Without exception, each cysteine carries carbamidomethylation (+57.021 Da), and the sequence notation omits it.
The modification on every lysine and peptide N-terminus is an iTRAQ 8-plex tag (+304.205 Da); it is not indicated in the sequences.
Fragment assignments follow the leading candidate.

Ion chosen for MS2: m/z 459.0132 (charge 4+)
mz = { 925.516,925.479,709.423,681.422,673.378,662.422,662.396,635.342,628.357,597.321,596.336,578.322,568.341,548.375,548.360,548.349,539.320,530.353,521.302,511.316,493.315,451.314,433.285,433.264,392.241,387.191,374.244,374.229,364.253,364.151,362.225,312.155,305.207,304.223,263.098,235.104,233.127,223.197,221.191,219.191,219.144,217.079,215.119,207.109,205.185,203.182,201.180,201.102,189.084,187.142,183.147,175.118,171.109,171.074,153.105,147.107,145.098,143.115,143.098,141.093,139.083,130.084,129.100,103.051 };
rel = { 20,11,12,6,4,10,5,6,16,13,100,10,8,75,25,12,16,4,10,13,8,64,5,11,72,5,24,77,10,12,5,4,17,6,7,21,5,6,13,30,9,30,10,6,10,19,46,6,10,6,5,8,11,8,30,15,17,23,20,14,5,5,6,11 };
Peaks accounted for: y1 (451.314); y2 (548.375); y3 (662.422); b1 (392.241); b2 (539.320); b3 (596.336); b4 (709.423); b6 (925.479); b2-H2O (521.302); b3-H2O (578.322); a1 (364.253); a2 (511.316); a3 (568.341); a4 (681.422); int. TDF (364.151); int. GITD (387.191)
Peptide candidates: {"SFGITDFVNPK": "very high"}
Error: -3.1 ppm
Matched intensity: 39%
Precursor neutral mass: 1832.024 Da
Stretches of unproven order: T5-D6, F7-V8

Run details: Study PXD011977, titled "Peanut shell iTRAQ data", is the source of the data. The sample was prepared from Arachis hypogaea. Recorded for this sample: run type: fraction series; material: shell; extract: high-pH reversed-phase peptide fraction; itraq channels: mixed treatment conditions. Protease for the digest: trypsin. Source instrument: TripleTOF 5600.